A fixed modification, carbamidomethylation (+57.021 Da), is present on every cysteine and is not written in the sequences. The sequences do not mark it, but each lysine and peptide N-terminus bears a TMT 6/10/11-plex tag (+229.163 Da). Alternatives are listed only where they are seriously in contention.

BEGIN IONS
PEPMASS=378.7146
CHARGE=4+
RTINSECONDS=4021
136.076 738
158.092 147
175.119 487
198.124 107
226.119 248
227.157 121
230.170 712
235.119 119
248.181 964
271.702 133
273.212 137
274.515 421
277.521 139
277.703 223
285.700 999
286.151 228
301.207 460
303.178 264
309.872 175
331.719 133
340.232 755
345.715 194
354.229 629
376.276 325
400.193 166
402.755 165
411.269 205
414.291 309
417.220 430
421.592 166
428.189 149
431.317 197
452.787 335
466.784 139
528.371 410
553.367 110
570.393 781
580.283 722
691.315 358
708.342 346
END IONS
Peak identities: y1+ = 175.119 | y2+ = 303.178 | y3+ = 417.220 | y4+ = 580.283 | y5+ = 708.342 | b1+ = 301.207 | b2+ = 414.291 | b3+ = 570.393 | b3++ = 285.700 | b4++ = 354.229 | b5++ = 402.755 | b6++ = 466.784 | y1-NH3+ = 158.092 | y2-NH3+ = 286.151 | y3-NH3+ = 400.193 | y5-NH3+ = 691.315 | b3-NH3+ = 553.367 | b4-NH3++ = 345.715 | a1+ = 273.212 | internal-PQ-CO = 198.124 | internal-PQ = 226.119 | internal-HP = 235.119 | imm. Y = 136.076 | whole tag = 230.170
Proposed sequence: AIRHPQYNQR 99%
PTMs: only the fixed ones
Backbone bonds with an ion: 9 of 9
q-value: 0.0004
Observed mass: 1510.829 Da

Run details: The sample was obtained from Homo sapiens. The sample: material: lung tissue; clinical group: never-smoker lung adenocarcinoma without EGFR or ALK alteration; extract: tryptic peptides, high-pH reversed-phase fraction, global proteome; fraction: 20. The peptides result from digestion with trypsin. Instrument: Q Exactive; fragmentation: HCD.